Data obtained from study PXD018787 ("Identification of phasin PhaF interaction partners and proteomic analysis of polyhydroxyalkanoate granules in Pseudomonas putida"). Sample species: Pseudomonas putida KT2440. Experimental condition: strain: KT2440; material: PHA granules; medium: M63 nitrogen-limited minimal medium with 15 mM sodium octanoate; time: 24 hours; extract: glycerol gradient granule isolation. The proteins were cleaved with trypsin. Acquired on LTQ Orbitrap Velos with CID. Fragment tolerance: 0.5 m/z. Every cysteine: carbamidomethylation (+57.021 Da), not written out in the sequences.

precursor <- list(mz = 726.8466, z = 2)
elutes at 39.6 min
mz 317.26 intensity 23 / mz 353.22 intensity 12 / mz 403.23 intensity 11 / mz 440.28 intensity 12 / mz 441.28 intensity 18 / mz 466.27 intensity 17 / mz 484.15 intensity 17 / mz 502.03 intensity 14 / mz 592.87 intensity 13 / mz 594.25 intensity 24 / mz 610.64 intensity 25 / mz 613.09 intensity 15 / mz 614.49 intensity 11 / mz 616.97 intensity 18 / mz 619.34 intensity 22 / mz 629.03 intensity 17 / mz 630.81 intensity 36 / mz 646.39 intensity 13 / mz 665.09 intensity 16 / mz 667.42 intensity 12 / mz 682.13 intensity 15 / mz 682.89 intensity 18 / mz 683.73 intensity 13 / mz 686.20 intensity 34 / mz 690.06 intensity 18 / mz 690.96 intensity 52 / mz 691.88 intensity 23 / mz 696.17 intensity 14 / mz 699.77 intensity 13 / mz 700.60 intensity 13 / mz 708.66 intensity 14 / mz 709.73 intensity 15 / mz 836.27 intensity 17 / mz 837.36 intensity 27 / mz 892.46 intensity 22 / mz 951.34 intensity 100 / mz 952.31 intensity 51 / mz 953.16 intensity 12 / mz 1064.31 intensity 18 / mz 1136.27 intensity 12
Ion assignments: y3 at 317.26 | y5 at 594.25 | y7 at 836.27 | y8 at 951.34 | y9 at 1064.31 | b5 at 502.03 | b6 at 616.97 | b10 at 1136.27 | b5-H2O at 484.15 | y8+i at 952.31
Sequence: VDSSIDNQNYLGK [0.99]
Molecular formula: C61H97N17O24
Calculated mass: 1451.6892 Da
Error: -7.3 ppm
Intensity explained: 35%
Source protein: Uncharacterized protein (PP_1959, Q88LH3)
Neutral mass: 1451.679 Da